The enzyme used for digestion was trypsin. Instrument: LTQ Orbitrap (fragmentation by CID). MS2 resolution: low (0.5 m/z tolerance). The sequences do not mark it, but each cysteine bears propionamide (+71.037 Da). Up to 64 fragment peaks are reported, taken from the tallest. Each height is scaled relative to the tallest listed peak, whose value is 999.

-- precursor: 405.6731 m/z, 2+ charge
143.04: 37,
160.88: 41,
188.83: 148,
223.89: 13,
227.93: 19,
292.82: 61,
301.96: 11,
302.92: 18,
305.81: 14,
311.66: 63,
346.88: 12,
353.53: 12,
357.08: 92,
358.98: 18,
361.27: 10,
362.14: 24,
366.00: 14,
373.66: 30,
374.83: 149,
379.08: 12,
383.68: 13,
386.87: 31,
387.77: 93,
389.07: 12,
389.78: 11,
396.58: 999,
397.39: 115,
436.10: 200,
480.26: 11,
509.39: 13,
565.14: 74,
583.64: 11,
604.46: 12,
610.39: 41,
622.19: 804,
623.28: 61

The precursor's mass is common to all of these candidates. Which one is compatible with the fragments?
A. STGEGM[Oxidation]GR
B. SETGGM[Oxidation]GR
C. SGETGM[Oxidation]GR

The answer is A. In terms of matched b and y ions, the counts are 8 for A, 4 for B and 4 for C.

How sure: 0.99
Identified fragments: 160.88 (a(2)), 188.83 (b(2)), 311.66 (y(6)++), 357.08 (b(4)-H2O), 396.58 (prec-H2O++), 436.10 (y(4)), 565.14 (y(5)), 622.19 (y(6)), 623.28 (y(6) M+1)